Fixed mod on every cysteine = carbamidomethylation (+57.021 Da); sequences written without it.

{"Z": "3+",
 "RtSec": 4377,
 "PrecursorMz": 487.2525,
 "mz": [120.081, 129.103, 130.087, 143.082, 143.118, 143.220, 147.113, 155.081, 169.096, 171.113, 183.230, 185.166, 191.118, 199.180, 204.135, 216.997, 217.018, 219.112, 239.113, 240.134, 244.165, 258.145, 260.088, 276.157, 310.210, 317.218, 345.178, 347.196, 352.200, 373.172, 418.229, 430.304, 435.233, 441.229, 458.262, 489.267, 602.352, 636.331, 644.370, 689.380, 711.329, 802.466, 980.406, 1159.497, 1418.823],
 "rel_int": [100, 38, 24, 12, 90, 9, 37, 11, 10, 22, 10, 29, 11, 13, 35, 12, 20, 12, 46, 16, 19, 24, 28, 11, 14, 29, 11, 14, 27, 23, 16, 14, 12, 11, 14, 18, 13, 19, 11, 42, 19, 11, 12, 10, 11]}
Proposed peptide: THLTEEIFAAAEK 0.99
Molecular formula: C65H102N16O22 | Calculated mass: 1458.7355 Da | Mass error: +0.1 ppm | Bond coverage: 9 of 12 | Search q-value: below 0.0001 | Protein: D-3-phosphoglycerate dehydrogenase (serA, B4F0P9) | Location: 63-75 | Taxon: Proteus mirabilis
Assigned peaks:
120.081: imm(F)
129.103: y1-H2O+
130.087: y1-NH3+
147.113: y1+
239.113: b2+
258.145: y2-H2O+
276.157: y2+
347.196: y3+
352.200: b3+
418.229: y4+
435.233: b4-H2O+
489.267: y5+
636.331: y6+
711.329: b6+

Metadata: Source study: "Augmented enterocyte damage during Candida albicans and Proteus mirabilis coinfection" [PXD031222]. Organisms in this study: Candida albicans and Proteus mirabilis HI4320. Sample conditions: strain: HI4320; medium: KBM cell culture medium; treatment: none (unconditioned medium); time: 5 h. The digest was prepared with trypsin. Instrument of acquisition: Q Exactive HF.